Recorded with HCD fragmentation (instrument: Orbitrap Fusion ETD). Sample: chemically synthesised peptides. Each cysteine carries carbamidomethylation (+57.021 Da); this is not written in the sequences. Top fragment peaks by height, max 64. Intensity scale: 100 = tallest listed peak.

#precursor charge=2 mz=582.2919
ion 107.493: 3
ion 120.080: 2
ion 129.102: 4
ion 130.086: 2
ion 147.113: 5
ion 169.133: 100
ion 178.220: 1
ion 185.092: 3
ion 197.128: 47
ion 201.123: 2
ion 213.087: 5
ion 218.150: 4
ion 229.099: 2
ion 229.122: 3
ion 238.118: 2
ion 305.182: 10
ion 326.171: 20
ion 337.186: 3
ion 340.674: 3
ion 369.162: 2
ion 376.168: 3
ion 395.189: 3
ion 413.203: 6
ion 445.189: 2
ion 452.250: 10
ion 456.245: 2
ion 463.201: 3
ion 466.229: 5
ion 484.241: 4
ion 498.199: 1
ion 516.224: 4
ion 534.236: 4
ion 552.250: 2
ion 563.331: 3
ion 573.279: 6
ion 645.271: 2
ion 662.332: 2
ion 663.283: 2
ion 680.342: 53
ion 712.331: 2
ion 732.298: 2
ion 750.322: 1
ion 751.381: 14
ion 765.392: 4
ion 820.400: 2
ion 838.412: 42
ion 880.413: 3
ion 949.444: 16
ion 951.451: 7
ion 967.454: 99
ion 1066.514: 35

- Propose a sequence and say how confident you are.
  PVESAPMFSAK
Posterior probability: 99%
Competing matches: none close

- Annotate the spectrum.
  120.080 is imm(F); 129.102 is y1-H2O; 130.086 is y1-NH3; 147.113 is y1; 169.133 is a2; 197.128 is b2; 201.123 is y2-NH3; 218.150 is y2; 229.099 is PM internal; 229.122 is VE internal; 305.182 is y3; 326.171 is b3; 340.674 is y6++; 376.168 is PMF internal; 395.189 is b4-H2O; 413.203 is b4; 452.250 is y4; 456.245 is a5; 463.201 is PMFS internal; 466.229 is b5-H2O; 484.241 is b5; 534.236 is PMFSA internal; 662.332 is y6-H2O; 680.342 is y6; 712.331 is b7; 751.381 is y7; 820.400 is y8-H2O; 838.412 is y8; 949.444 is y9-H2O; 967.454 is y9; 1066.514 is y10

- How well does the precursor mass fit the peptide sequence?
  Taking 582.2919 as the calculated m/z, the error equals 0.0 ppm.

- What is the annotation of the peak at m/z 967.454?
  mz=967.454; ion=y9; description=the last 9 residues (ESAPMFSAK), charge 1+